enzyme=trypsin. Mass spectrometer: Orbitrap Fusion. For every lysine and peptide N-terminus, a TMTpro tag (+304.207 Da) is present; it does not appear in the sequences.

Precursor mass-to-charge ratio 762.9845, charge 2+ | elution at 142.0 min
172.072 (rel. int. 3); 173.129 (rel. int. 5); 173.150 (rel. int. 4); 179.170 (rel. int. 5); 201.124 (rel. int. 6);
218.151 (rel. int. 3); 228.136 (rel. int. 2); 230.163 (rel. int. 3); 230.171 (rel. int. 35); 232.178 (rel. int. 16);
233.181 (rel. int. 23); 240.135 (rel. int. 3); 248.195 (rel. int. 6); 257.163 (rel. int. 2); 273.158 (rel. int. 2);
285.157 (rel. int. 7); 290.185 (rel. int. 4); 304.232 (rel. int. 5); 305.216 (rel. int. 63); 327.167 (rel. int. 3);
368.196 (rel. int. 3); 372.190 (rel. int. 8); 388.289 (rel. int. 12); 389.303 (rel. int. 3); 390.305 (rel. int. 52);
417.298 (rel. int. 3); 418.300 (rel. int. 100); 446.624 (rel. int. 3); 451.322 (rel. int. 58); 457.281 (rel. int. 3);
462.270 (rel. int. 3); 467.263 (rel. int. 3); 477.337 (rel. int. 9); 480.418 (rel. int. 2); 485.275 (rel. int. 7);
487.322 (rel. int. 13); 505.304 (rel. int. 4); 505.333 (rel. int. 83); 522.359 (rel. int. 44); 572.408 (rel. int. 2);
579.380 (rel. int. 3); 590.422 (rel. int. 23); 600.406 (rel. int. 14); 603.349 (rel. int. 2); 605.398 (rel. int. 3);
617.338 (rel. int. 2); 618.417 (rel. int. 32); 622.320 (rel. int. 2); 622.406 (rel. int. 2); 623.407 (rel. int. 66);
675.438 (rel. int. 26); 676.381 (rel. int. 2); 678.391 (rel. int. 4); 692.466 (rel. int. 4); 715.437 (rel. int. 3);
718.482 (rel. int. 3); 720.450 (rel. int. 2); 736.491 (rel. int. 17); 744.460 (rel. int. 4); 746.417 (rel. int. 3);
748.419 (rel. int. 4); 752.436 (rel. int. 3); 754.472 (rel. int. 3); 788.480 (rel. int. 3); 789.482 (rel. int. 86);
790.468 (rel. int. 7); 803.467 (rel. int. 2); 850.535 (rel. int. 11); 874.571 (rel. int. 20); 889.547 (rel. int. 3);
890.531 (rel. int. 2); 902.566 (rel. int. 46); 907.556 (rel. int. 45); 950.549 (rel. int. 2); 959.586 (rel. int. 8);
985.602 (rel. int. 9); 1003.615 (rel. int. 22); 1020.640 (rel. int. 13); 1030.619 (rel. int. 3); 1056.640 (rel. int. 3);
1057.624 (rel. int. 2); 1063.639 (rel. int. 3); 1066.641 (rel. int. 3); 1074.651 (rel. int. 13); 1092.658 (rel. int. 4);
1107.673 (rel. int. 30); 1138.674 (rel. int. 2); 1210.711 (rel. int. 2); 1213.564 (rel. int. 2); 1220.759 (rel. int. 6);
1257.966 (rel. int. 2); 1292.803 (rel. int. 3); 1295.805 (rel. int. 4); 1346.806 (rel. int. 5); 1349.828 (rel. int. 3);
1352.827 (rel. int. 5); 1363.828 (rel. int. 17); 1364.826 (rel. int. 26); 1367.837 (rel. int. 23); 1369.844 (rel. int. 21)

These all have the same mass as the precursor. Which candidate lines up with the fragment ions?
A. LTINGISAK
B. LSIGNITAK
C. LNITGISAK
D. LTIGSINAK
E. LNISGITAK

It's B: LSIGNITAK. Matched b and y fragment ions: 6 for A, 16 for B, 6 for C, 6 for D and 10 for E.

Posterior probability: 99%
Peak labels: 451.322 is y1, 522.359 is y2, 623.407 is y3, 736.491 is y4, 850.535 is y5, 907.556 is y6, 1020.640 is y7, 1107.673 is y8, 418.300 is b1, 505.333 is b2, 618.417 is b3, 675.438 is b4, 789.482 is b5, 902.566 is b6, 1003.615 is b7, 1074.651 is b8, 605.398 is y3-H2O, 718.482 is y4-H2O, 889.547 is y6-H2O, 890.531 is y6-NH3, 487.322 is b2-H2O, 600.406 is b3-H2O, 985.602 is b7-H2O, 1056.640 is b8-H2O, 1057.624 is b8-NH3, 390.305 is a1, 477.337 is a2, 590.422 is a3, 874.571 is a6, 754.472 is precursor-NH3^2+, 172.072 is internal GN, 173.129 is internal SI-CO, 201.124 is internal SI, 228.136 is internal NI, 285.157 is internal IGN, 372.190 is internal SIGN, 305.216 is intact tag